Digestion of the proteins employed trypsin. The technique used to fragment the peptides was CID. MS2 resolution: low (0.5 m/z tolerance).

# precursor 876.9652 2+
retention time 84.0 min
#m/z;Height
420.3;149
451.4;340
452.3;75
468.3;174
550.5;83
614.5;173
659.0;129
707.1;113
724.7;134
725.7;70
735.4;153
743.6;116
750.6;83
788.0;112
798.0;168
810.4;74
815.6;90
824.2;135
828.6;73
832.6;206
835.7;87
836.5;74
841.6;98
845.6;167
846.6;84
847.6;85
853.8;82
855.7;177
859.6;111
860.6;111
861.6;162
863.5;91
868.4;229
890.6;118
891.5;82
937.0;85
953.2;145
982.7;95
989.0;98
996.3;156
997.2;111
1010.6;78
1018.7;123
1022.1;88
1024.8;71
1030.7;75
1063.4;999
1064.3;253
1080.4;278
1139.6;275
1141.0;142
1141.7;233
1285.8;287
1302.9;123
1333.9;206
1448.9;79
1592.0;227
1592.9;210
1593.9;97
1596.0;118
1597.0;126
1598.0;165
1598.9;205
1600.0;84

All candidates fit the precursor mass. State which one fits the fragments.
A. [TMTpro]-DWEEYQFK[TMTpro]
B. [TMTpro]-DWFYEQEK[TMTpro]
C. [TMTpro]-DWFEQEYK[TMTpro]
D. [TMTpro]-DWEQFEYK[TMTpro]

Option D. Looking at matched b and y ions, we get 6 for A, 4 for B, 8 for C and 12 for D.

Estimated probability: 0.99
Interpreted peaks: 420.3 (b_1), 451.4 (y_1), 452.3 (y_1 isotope), 614.5 (y_2), 735.4 (b_3), 743.6 (y_3), 863.5 (b_4), 890.6 (y_4), 891.5 (y_4 isotope), 1010.6 (b_5), 1018.7 (y_5), 1139.6 (b_6), 1333.9 (y_7)